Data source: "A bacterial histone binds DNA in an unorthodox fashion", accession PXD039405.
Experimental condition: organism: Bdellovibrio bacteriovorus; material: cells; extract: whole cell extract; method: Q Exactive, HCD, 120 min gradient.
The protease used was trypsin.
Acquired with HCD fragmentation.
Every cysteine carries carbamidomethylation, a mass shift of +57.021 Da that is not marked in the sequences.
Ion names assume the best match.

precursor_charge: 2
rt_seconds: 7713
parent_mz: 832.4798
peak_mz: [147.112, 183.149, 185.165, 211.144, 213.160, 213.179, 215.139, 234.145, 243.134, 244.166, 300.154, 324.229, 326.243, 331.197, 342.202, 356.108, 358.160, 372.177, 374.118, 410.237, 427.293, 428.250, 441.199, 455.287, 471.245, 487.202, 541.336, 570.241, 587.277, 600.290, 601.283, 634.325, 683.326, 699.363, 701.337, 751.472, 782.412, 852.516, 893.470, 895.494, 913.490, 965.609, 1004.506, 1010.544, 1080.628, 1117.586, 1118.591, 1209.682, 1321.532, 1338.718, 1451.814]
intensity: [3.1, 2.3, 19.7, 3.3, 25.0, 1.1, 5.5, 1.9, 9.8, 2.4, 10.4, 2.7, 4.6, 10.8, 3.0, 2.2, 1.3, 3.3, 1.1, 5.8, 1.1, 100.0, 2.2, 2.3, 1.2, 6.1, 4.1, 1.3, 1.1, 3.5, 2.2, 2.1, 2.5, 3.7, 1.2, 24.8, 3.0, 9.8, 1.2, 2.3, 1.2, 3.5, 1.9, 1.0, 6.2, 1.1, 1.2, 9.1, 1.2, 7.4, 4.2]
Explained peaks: [(147.11, "y1 +K"), (234.15, "y2 +S"), (331.20, "y3 +P"), (428.25, "y4 +P"), (541.34, "y5 +L"), (751.47, "y7 +PL"), (852.52, "y8 +T"), (965.61, "y9 +L"), (1080.63, "y10 +D"), (1209.68, "y11 +E"), (1338.72, "y12 +E"), (1451.81, "y13 +L"), (213.16, "b2 +LV"), (326.24, "b3 +L"), (455.29, "b4 +E"), (699.36, "b6 +ED"), (913.49, "b8 +LT"), (1010.54, "b9 +P"), (410.24, "y4-H2O"), (895.49, "b8-H2O"), (185.17, "a2"), (427.29, "a4"), (183.15, "int(PL-CO)"), (211.14, "int(PL)"), (215.14, "int(LT)"), (243.13, "int(LE)"), (324.23, "int(PLL)"), (342.20, "int(VLE)"), (356.11, "int(EED-H2O)"), (358.16, "int(EDL)"), (372.18, "int(LEE)"), (374.12, "int(EED)"), (471.25, "int(VLEE)"), (487.20, "int(LEED)")]
Match: LVLEEDLTPLLPPSK 99%
Formula: C77H130N16O24 | Calculated monoisotopic mass: 1662.9444 Da | Share of listed intensity explained: 88% | Bond coverage: 13 of 14 | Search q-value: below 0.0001 | From protein: Phosphoglucosamine mutase (glmM, Q6MLS4) | Neutral mass: 1662.945 Da